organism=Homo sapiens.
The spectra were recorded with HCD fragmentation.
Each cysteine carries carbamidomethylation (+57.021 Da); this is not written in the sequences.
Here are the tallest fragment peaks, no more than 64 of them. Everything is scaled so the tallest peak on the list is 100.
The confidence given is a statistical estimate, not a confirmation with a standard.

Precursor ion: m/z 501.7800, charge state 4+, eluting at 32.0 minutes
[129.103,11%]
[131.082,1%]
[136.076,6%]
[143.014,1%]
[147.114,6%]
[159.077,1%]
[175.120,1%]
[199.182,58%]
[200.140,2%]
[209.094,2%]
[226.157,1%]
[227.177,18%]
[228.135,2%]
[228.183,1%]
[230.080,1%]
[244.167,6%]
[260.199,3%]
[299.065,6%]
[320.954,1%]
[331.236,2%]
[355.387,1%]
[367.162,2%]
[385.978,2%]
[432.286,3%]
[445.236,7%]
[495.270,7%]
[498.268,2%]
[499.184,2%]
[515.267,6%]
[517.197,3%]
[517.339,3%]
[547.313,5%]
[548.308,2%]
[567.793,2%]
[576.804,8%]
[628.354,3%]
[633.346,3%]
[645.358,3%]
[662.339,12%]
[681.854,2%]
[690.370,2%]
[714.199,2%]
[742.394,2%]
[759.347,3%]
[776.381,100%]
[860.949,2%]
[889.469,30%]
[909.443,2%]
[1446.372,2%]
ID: (+43.01)-GQKLIYAGKILNDDTALK [highly likely]
Modifications: carbamylation on the N-terminus
Chemical formula: C89H150N24O28
Calculated monoisotopic mass: 2003.1051 Da
Share of listed intensity explained: 76%
Bonds covered: 8 of 17
Observed mass: 2003.091 Da
Order taken from the database: G1-I10
Peak assignments: y_1 147.114, y_2 260.199, y_3 331.236, y_4 432.286, y_5 547.313, y_6 662.339, y_7 776.381, y_8 889.469, y_8²⁺ 445.236, y_1-H2O 129.103, y_7-NH3 759.347, LI-CO internal 199.182, LN-CO internal 200.140, LI internal 227.177, LN internal 228.135, ND internal 230.080, imm Y 136.076, LI internal iso1 228.183